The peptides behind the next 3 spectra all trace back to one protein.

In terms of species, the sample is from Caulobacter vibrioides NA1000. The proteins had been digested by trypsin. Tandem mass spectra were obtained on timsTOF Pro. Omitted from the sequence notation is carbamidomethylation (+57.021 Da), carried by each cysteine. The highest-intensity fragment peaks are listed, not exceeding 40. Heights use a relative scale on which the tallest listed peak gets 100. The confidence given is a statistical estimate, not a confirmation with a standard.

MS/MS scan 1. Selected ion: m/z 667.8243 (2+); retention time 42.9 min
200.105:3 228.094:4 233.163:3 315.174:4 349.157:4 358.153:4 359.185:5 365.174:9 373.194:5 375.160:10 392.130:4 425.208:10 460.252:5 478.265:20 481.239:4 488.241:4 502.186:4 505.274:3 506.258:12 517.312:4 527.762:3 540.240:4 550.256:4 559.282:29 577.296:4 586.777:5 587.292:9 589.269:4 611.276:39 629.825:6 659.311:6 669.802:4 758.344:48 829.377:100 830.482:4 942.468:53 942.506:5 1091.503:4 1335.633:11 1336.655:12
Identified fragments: b3-18 at 228.094 | y3 at 425.208 | a5 at 478.265 | b5 at 506.258 | y4 at 540.240 | b6-18 at 559.282 | b6 at 577.296 | y5 at 611.276 | parent-17^2+ at 659.311 | y6 at 758.344 | y7 at 829.377 | y8 at 942.468
Proposed peptide: SGTFLAFADYSR
ID confidence: almost certain, 99%

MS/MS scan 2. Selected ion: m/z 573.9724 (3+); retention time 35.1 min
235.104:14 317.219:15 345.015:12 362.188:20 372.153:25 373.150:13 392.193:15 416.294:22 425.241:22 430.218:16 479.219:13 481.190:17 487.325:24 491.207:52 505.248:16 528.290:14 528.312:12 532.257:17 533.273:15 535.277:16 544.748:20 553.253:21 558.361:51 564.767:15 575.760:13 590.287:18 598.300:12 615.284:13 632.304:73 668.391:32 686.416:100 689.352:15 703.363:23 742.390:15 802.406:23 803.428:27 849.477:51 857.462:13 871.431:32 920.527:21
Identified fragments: y3 at 317.219 | DQQ internal at 372.153 | y4 at 416.294 | y8^2+ at 425.241 | y5 at 487.325 | y6 at 558.361 | b5-17 at 615.284 | b5 at 632.304 | y7 at 686.416 | y8 at 849.477 | b8 at 871.431 | y9 at 920.527
Proposed peptide: LFDQQPAAYQAAVIGK
ID confidence: almost certain, 99%

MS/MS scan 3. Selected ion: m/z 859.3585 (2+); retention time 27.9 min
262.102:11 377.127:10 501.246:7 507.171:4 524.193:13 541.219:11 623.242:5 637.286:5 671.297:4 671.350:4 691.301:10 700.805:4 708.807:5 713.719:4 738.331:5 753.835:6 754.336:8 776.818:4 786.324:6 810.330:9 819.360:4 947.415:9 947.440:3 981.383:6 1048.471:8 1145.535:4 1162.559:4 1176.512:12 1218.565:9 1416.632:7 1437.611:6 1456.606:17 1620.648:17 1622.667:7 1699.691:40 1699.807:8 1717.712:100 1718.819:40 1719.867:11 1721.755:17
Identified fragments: y2 at 262.102 | y3 at 377.127 | y4-17 at 507.171 | y4 at 524.193 | b10^2+ at 541.219 | b6 at 623.242 | y5 at 637.286 | b12^2+ at 671.297 | y12^2+ at 708.807 | y6 at 738.331 | b14-18^2+ at 776.818 | y14-17^2+ at 786.324 | b11-18 at 1176.512 | y12 at 1416.632 | b13 at 1456.606 | parent at 1717.712
Proposed peptide: EGDPHSHGYTLFDNE
ID confidence: almost certain, 99%

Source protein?
Transketolase (CCNA_03735, A0A0H3CFS6).

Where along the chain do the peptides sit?
EGDPHSHGYTLFDNE (252-266), SGTFLAFADYSR (425-436), LFDQQPAAYQAAVIGK (581-596).

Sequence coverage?
That is 43 of 653 residues, so 7%.